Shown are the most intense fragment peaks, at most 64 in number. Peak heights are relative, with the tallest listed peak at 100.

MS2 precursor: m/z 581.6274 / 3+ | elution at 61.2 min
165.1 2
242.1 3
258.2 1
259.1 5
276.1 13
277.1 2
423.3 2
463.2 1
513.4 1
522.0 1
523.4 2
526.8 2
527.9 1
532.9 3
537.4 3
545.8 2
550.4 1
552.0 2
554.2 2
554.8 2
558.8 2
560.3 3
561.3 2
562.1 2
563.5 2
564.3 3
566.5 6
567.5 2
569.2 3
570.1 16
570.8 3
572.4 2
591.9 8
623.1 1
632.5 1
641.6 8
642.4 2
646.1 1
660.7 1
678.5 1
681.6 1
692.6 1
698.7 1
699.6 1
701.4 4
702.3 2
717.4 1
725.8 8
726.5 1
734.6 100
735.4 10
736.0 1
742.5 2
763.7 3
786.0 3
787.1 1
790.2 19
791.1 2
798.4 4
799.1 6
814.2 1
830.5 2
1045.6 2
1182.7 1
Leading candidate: FQWVHSQEFFFLK (prob. 0.99)
Theoretical neutral mass: 1741.8617 Da; Bond coverage: 5 of 12; From protein: AMP-dependent synthetase/ligase domain-containing protein (Tb06.4M18.120, Q584V5); Observed mass: 1741.860 Da; Residues whose order the peaks leave open: H5-E8, F9-K13
Peaks accounted for:
165.1 2 none
242.1 3 y2-H2O
258.2 1 none
259.1 5 b2-NH3
276.1 13 b2
277.1 2 none
423.3 2 none
463.2 1 none
513.4 1 none
522.0 1 none
523.4 2 none
526.8 2 none
527.9 1 none
532.9 3 y12^3
537.4 3 y4-NH3
545.8 2 none
550.4 1 none
552.0 2 none
554.2 2 none
554.8 2 none
558.8 2 none
560.3 3 none
561.3 2 none
562.1 2 none
563.5 2 none
564.3 3 none
566.5 6 none
567.5 2 none
569.2 3 none
570.1 16 none
570.8 3 none
572.4 2 none
591.9 8 y9^2
623.1 1 none
632.5 1 none
641.6 8 y10^2
642.4 2 none
646.1 1 none
660.7 1 none
678.5 1 none
681.6 1 none
692.6 1 none
698.7 1 none
699.6 1 none
701.4 4 y5
702.3 2 y5+i
717.4 1 none
725.8 8 y11-H2O^2 or y11-NH3^2
726.5 1 none
734.6 100 y11^2
735.4 10 none
736.0 1 none
742.5 2 none
763.7 3 none
786.0 3 none
787.1 1 none
790.2 19 b12-H2O^2 or y12-NH3^2
791.1 2 none
798.4 4 y12^2
799.1 6 none
814.2 1 none
830.5 2 none
1045.6 2 none
1182.7 1 none

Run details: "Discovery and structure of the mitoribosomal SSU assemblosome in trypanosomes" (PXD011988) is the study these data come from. The sample was obtained from Trypanosoma brucei brucei TREU927. Experimental condition: strain: TREU927; material: affinity-purified mitoribosomal small subunit assembly intermediate. The proteins were cleaved with trypsin. MS instrument: LTQ Orbitrap Elite. MS2 resolution: low (0.5 m/z tolerance).